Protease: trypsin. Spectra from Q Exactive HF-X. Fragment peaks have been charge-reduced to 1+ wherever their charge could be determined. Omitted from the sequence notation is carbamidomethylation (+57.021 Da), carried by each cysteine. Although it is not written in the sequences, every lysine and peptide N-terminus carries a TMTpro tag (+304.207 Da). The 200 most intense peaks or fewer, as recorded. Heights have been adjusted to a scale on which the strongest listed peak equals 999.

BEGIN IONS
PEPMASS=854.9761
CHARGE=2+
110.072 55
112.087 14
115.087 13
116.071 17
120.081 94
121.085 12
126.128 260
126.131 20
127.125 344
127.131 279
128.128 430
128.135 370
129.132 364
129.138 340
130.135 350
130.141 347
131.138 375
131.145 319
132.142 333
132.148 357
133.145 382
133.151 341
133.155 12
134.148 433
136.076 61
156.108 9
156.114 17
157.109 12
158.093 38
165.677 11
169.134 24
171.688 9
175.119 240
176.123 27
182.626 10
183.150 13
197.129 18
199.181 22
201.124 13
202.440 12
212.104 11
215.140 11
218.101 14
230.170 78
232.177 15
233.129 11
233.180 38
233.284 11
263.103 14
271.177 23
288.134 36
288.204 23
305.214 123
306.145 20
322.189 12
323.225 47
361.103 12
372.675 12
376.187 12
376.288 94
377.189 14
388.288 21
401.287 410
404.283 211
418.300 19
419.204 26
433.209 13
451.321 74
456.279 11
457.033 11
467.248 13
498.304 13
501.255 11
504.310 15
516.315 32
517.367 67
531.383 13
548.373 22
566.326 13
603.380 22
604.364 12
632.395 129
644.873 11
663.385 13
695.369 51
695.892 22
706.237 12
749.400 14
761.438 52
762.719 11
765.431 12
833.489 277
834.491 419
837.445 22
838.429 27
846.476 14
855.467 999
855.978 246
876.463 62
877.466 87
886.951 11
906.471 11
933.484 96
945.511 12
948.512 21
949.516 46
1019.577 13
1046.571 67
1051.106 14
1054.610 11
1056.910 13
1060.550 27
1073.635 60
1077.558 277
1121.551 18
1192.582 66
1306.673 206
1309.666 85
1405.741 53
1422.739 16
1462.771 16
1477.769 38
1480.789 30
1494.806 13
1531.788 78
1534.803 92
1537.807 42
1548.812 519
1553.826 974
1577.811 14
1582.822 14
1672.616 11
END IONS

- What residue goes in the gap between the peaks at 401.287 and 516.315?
  For a gap of 115.028, the match is aspartate (D), with residue mass 115.027.

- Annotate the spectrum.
  175.12 (y1) | 288.20 (y2) | 401.29 (y3) | 516.32 (y4) | 663.39 (y5) | 833.49 (y7) | 948.51 (y8) | 1077.56 (y9) | 1192.58 (y10) | 404.28 (b1) | 517.37 (b2) | 632.40 (b3) | 761.44 (b4) | 876.46 (b5) | 933.48 (b6) | 1046.57 (b7) | 157.11 (y1-H2O) | 158.09 (y1-NH3) | 271.18 (y2-NH3) | 498.30 (y4-H2O) | 376.29 (a1) | 376.19 (int(LFD)) | 433.21 (int(DGLF)) | 112.09 (imm R-NH3) | 120.08 (imm F) | 305.21 (cleaved tag) | 126.13 (tag reporter) | 126.13 (tag reporter) | 127.13 (tag reporter) | 127.13 (tag reporter) | 128.13 (tag reporter) | 128.14 (tag reporter) | 129.13 (tag reporter) | 129.14 (tag reporter) | 130.14 (tag reporter) | 130.14 (tag reporter) | 131.14 (tag reporter) | 131.15 (tag reporter) | 132.14 (tag reporter) | 132.15 (tag reporter) | 133.15 (tag reporter) | 133.15 (tag reporter) | 133.16 (tag reporter) | 134.15 (tag reporter) | 121.09 (imm F 13C) | 176.12 (y1 13C)

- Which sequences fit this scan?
  VIDEDGLFDLIR
Certainty: 99%
Runners-up: none found